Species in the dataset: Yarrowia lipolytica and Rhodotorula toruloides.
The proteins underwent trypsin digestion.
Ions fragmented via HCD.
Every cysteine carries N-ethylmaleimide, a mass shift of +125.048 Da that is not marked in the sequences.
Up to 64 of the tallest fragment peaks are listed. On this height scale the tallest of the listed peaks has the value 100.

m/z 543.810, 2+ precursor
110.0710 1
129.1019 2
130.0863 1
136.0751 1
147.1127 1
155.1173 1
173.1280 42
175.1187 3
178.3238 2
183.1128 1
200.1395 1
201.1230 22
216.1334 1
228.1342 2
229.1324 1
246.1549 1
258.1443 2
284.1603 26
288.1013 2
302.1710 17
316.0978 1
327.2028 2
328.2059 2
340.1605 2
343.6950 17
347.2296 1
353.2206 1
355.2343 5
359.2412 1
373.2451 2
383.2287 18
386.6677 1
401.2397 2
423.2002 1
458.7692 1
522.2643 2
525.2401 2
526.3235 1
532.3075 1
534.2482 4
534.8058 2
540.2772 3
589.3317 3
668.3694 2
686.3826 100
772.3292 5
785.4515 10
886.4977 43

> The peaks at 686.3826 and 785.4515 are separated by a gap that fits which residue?
The spacing of 99.0689 matches valine (V), whose residue mass is 99.0684.

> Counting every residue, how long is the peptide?
11 residues.

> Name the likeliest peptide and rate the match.
TVTVPGGQTVK, firm

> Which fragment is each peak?
147.11 [y(1)]; 347.23 [y(3)]; 532.31 [y(5)]; 589.33 [y(6)]; 686.38 [y(7)]; 343.70 [y(7) 2+]; 785.45 [y(8)]; 886.50 [y(9)]; 201.12 [b(2)]; 302.17 [b(3)]; 401.24 [b(4)]; 129.10 [y(1)-H2O]; 130.09 [y(1)-NH3]; 258.14 [y(5)-NH3 2+]; 668.37 [y(7)-H2O]; 183.11 [b(2)-H2O]; 284.16 [b(3)-H2O]; 383.23 [b(4)-H2O]; 173.13 [a(2)]; 373.25 [a(4)]; 534.81 [p-H2O 2+]; 340.16 [int(PGGQ)]; 540.28 [int(PGGQTV)]

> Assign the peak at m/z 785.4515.
m/z 785.4515 is assigned as y(8), that is, the last 8 residues (VPGGQTVK), charge 1+.

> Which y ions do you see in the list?
y1, y3, y5, y6, y7, y8 and y9.

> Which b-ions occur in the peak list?
b2, b3 and b4.